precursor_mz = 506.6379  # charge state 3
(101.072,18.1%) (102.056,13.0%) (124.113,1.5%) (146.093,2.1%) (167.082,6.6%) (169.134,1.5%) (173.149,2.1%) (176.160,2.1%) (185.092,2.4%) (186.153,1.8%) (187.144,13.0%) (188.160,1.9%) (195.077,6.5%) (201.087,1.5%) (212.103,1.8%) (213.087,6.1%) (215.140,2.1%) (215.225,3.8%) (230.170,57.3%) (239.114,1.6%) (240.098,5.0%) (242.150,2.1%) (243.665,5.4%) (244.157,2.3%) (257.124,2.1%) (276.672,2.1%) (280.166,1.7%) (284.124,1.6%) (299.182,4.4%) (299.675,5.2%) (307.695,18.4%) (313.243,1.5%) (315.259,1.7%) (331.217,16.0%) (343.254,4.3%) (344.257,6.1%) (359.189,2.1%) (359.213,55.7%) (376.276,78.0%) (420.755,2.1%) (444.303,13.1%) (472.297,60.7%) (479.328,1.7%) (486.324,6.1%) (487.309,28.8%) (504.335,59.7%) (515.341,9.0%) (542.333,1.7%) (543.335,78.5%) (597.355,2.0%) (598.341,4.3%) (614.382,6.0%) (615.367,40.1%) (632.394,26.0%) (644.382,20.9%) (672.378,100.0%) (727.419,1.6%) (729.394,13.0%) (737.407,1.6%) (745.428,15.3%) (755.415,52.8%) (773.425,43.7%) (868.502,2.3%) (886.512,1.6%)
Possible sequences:
1. (+229.16)-ELAETLQQK(+229.16) - confident, 99%
Backbone bonds with an ion: 8 of 8
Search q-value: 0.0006
Protein: Putative peptidyl-tRNA hydrolase PTRHD1 (Ptrhd1, D3Z4S3)
Protein positions: 93-101
Species: Mus musculus
Order not fixed by the main ion series: none
Fragment assignments: Imm-Q = 101.07, Imm-E = 102.06, internal TL-CO = 187.14, internal AE = 201.09, internal TL = 215.14, whole tag = 230.17, internal LQ = 242.15, y2-NH3 2+ = 244.16, internal QQ = 257.12, a1 = 331.22, b1 = 359.21, y1 = 376.28, a2 = 444.30, b2 = 472.30, y2-H2O = 486.32, y2-NH3 = 487.31, y2 = 504.34, a3 = 515.34, b3 = 543.34, y3-H2O = 614.38, y3-NH3 = 615.37, y3 = 632.39, a4 = 644.38, b4 = 672.38, a5 = 745.43, b5-H2O = 755.42, b5 = 773.43, b6-H2O = 868.50, b6 = 886.51

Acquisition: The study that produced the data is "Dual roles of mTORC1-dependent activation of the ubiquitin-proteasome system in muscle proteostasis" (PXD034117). The sample was obtained from Mus musculus. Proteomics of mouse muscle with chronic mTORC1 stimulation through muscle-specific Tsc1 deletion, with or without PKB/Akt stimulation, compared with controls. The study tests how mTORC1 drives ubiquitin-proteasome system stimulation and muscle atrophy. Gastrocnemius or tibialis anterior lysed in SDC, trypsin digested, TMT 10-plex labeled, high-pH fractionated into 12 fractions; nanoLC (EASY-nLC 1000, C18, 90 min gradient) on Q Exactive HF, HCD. Sample details: material: skeletal muscle. enzyme=trypsin. The experiment used Q Exactive HF as its mass spectrometer.